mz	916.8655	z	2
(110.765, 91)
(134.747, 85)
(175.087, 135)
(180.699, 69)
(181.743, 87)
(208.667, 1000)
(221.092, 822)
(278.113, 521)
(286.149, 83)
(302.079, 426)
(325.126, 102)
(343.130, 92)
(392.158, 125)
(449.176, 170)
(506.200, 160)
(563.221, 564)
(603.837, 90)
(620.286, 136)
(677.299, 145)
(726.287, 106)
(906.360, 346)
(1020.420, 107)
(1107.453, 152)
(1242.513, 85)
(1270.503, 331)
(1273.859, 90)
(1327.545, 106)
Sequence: REGGGYGGGDGGSYGGGGGGW[+15.9949]
ID confidence: probable, 90%
Other contenders: none
Modifications: oxidation on W21; Formula: C75H101N25O30; Calculated mass: 1831.7146 Da; Matched intensity: 64%; Cleavages seen: 12 of 20; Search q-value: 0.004; Order not fixed by the main ion series: R1-E2, G3-Y6, G8-D10
Ion assignments: y1 221.092 | y2 278.113 | b2 286.149 | y4 392.158 | y5 449.176 | y6 506.200 | y7 563.221 | b6 620.286 | b7 677.299 | y8 726.287 | b10 906.360 | b12 1020.420 | b13 1107.453 | a14 1242.513 | b14 1270.503 | b15 1327.545

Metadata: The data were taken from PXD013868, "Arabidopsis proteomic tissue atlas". Sample species: Arabidopsis thaliana. Experimental condition: strain: Columbia-0; genotype: wild type. Proteins were digested with trypsin. Instrument: Q Exactive HF, HCD.